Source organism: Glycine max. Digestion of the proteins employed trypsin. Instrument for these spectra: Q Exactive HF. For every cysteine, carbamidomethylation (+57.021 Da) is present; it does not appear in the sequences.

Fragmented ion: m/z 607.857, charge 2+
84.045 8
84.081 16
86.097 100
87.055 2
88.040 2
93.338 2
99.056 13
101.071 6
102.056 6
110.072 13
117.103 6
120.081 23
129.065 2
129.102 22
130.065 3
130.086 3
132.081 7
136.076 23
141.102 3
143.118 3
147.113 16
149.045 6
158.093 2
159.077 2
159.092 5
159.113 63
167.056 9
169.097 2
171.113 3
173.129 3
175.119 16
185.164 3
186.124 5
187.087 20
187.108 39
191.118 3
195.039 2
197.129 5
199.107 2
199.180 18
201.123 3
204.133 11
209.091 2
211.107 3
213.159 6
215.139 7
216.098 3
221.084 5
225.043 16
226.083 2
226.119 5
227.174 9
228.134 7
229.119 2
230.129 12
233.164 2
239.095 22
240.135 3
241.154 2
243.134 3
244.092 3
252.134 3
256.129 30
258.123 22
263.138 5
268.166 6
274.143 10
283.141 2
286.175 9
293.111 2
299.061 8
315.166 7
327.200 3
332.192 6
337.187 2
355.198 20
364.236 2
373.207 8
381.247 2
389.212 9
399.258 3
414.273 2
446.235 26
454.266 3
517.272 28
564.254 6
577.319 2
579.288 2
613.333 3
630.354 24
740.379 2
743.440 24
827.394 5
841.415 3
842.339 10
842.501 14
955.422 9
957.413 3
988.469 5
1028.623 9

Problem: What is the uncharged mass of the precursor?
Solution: 1213.699 Da, which is the difference m/z − 1.00728 multiplied by 2.

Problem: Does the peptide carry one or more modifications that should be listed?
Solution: No, nothing to report.

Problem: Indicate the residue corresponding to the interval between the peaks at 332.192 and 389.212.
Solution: Spacing 57.020 -> glycine (G), residue mass 57.021.

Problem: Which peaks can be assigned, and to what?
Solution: y1 +K = 147.113, y2 +G = 204.133, y3 +Q = 332.192, y4 +G = 389.212, y5 +G = 446.235, y6 +A = 517.272, y7 +L = 630.354, y8 +L = 743.440, y9 +V = 842.501, b2 +SV = 187.108, b4 +SV = 373.207, y1-H2O = 129.102, y1-NH3 = 130.086, y2-H2O = 186.124, y3-NH3 = 315.166, y7-NH3 = 613.333, b2-H2O = 169.097, b3-H2O = 256.129, b4-H2O = 355.198, b5-H2O = 454.266, a2 = 159.113, int AG = 129.065, int VL-CO = 185.164, int LL-CO = 199.180, int VL = 213.159, int LL = 227.174, int VSV-H2O = 268.166, int VSV = 286.175, int SVVL = 399.258, Imm-Q-NH3 = 84.045, Imm-K-NH3 = 84.081, Imm-L/I = 86.097, Imm-Q = 101.071

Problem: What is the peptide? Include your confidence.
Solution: SVSVVLLAGGQGK
Match confidence: confident

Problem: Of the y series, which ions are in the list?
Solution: y1, y2, y3, y4, y5, y6, y7, y8 and y9.